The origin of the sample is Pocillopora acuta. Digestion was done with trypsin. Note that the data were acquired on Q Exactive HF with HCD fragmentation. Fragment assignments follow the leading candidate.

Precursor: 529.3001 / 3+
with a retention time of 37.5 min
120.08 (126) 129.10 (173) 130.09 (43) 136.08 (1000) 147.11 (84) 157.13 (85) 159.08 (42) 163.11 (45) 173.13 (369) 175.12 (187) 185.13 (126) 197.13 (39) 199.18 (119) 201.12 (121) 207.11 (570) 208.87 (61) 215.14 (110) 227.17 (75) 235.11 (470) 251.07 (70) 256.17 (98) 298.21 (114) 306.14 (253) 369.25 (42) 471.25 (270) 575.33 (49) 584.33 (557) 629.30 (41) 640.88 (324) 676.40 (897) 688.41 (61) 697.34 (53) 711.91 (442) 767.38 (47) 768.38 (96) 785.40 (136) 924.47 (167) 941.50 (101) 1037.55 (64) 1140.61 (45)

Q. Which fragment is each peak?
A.
m/z 175.12: y1
m/z 785.40: y6
m/z 941.50: y8
m/z 471.25: y8^2
m/z 584.33: y10^2
m/z 640.88: y11^2
m/z 676.40: y12^2
m/z 711.91: y13^2
m/z 235.11: b2
m/z 306.14: b3
m/z 697.34: y5-NH3
m/z 768.38: y6-NH3
m/z 924.47: y8-NH3
m/z 1037.55: y9-NH3
m/z 207.11: a2
m/z 157.13: AL-CO internal
m/z 185.13: AL internal
m/z 199.18: LL-CO internal
m/z 227.17: LL internal
m/z 256.17: AAL internal
m/z 298.21: ALL internal
m/z 369.25: AALL internal
m/z 136.08: Imm-Y

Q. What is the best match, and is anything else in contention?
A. YAALLIGVAYGYRR
Reliability: confident, 99%

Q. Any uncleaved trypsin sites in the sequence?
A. 1 left uncut: after R13.

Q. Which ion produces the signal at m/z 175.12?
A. m/z 175.12 = y1; the last residue (R), charge 1+.

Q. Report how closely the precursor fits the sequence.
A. The computed m/z is 529.2998; the error is therefore +0.5 ppm.

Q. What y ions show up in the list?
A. y1, y6, y8, y10, y11, y12 and y13.